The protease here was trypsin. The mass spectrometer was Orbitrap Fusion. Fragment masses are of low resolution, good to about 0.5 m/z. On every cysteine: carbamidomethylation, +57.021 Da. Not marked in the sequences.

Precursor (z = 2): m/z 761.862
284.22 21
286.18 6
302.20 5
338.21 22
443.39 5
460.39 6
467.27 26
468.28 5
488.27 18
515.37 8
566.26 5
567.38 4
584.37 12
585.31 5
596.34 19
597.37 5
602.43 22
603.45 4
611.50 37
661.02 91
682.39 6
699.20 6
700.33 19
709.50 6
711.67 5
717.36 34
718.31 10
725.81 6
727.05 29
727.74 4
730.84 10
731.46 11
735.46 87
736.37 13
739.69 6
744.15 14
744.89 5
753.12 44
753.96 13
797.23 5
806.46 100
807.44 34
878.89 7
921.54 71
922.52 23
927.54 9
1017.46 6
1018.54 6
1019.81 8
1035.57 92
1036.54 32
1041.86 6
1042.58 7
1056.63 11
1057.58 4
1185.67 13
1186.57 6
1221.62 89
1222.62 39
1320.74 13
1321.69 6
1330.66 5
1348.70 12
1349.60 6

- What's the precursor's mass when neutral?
  First m/z − 1.00728, then × 2: 1521.709 Da.

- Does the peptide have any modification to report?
  Negative.

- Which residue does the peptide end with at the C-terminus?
  Arginine, R.

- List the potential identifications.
  TTVWNDPIEEYR (confidence 99%)

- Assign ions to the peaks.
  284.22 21 b3-18
286.18 6 unassigned
302.20 5 b3
338.21 22 y2
443.39 5 unassigned
460.39 6 a4
467.27 26 y3
468.28 5 y3 isotope
488.27 18 b4
515.37 8 unassigned
566.26 5 unassigned
567.38 4 unassigned
584.37 12 b5-18
585.31 5 unassigned
596.34 19 y4
597.37 5 y4 isotope
602.43 22 b5
603.45 4 b5 isotope
611.50 37 y9^2
661.02 91 y10^2
682.39 6 unassigned
699.20 6 unassigned
700.33 19 b6-17
709.50 6 y5
711.67 5 unassigned
717.36 34 b6
718.31 10 b6 isotope
725.81 6 unassigned
727.05 29 unassigned
727.74 4 unassigned
730.84 10 unassigned
731.46 11 unassigned
735.46 87 unassigned
736.37 13 unassigned
739.69 6 unassigned
744.15 14 unassigned
744.89 5 unassigned
753.12 44 precursor-18^2
753.96 13 unassigned
797.23 5 unassigned
806.46 100 y6
807.44 34 y6 isotope
878.89 7 unassigned
921.54 71 y7
922.52 23 y7 isotope
927.54 9 b8
1017.46 6 y8-18
1018.54 6 unassigned
1019.81 8 unassigned
1035.57 92 y8
1036.54 32 y8 isotope
1041.86 6 unassigned
1042.58 7 unassigned
1056.63 11 b9
1057.58 4 b9 isotope
1185.67 13 b10
1186.57 6 b10 isotope
1221.62 89 y9
1222.62 39 y9 isotope
1320.74 13 y10
1321.69 6 y10 isotope
1330.66 5 b11-18
1348.70 12 b11
1349.60 6 b11 isotope

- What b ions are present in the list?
  b3, b4, b5, b6, b8, b9, b10 and b11.

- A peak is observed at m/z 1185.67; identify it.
  m/z 1185.67 = b10; the first 10 residues (TTVWNDPIEE), charge 1+.

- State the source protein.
  Arylesterase (B2M23_19330, A0AAC9W4W8), residues 58 to 69 (not unique: other genes encoding it, 2).

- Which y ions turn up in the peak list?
  y2, y3, y4, y5, y6, y7, y8, y9 and y10.